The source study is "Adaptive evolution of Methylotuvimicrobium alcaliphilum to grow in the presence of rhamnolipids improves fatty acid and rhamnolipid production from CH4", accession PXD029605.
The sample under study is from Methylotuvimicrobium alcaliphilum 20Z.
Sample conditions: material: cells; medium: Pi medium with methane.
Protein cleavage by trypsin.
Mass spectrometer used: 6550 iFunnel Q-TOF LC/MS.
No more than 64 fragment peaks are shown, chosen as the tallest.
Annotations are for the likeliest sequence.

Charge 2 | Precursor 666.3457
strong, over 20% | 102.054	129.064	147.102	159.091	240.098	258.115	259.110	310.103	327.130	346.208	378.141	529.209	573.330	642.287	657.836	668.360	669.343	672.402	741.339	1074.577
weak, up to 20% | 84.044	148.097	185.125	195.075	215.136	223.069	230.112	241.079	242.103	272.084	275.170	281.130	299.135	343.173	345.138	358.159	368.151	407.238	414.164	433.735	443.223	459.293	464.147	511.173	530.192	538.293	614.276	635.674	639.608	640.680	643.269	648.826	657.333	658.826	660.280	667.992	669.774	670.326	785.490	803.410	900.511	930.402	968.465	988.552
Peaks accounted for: 84.044 imm. E-H2O, 102.054 a1+, 230.112 a2+, 240.098 b2-H2O+, 241.079 b2-NH3+, 275.170 y2+, 327.130 b3-H2O+, 345.138 b3+, 346.208 y3+, 414.164 b4-H2O+, 459.293 y4+, 573.330 y5+, 657.333 precursor-H2O++, 657.836 precursor-NH3++, 660.280 b6+, 672.402 y6+, 741.339 b7-H2O+, 785.490 y7+, 900.511 y8+, 968.465 b9-H2O+, 1074.577 y10+
Top hit: EQSSDIVNLAQK
Probability correct: 90%
Chemical formula: C55H94N16O22 | Calculated monoisotopic mass: 1330.6729 Da | Matched intensity: 43% | Bonds covered: 9 of 11 | Species: Methylotuvimicrobium alcaliphilum | Observed mass: 1330.677 Da | Residues the ladder does not order: E1-Q2, Q11-K12